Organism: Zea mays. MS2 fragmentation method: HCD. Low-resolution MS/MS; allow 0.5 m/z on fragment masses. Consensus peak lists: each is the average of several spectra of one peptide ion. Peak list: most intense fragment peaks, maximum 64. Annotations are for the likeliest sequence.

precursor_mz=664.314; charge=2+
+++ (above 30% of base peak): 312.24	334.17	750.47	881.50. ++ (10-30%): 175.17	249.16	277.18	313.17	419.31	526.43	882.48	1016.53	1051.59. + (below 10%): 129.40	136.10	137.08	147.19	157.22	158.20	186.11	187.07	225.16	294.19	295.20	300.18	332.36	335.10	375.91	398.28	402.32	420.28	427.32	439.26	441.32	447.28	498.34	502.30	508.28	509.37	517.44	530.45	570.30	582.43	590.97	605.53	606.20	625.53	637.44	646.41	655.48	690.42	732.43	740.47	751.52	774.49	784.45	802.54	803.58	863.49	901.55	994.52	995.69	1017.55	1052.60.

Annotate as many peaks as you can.
y1-H2O 157.22 | y1 175.17 | a2 249.16 | b2 277.18 | y2-H2O 294.19 | y2 312.24 | y5^2+ 332.36 | b3 334.17 | a4 419.31 | y3 427.32 | y7^2+ 441.32 | b4 447.28 | y4-H2O 508.28 | y4 526.43 | y10^2+ 590.97 | y5-NH3 646.41 | p-H2O^2+ 655.48 | y6-H2O 732.43 | y6 750.47 | y6 M+1 751.52 | b7-H2O 784.45 | b7 802.54 | b7 M+1 803.58 | y7-H2O 863.49 | y7 881.50 | y7 M+1 882.48 | b8 901.55 | y8 994.52 | b9 1016.53 | b9 M+1 1017.55 | y9 1051.59 | y9 M+1 1052.60

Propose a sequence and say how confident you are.
FEGLMSHVDHR (confidence 0.99)

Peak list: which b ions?
b2, b3, b4, b7, b8 and b9.

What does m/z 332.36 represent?
m/z: 332.36 | Ion: y5^2+ | Description: the last 5 residues (HVDHR), charge 2+

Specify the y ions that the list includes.
y1, y2, y3, y4, y5, y6, y7, y8, y9 and y10.